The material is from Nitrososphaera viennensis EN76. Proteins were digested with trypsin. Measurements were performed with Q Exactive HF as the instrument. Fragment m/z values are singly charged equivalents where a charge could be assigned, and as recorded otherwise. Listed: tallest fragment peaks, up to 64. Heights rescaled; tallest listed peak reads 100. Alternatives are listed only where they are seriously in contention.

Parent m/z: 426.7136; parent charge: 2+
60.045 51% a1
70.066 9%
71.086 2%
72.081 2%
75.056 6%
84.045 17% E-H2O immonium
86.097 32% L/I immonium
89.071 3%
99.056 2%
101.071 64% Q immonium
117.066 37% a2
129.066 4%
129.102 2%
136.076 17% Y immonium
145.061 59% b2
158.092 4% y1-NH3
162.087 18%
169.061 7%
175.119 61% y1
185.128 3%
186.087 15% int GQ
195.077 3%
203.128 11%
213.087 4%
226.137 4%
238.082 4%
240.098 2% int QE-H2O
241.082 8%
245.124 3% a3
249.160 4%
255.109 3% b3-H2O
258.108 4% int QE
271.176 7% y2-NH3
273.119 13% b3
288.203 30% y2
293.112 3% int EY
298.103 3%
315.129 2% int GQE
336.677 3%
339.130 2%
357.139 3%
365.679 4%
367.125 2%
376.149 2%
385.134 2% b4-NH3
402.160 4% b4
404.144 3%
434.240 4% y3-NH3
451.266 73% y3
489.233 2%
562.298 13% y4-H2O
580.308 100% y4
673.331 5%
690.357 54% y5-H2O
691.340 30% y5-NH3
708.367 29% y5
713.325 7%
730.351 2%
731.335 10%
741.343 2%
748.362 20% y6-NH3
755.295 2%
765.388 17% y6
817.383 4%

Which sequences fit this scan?
SGQEYIR [0.99]

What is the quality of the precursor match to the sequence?
Error -1.3 ppm vs. calculated m/z 426.7141.

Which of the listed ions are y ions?
y1, y2, y3, y4, y5 and y6.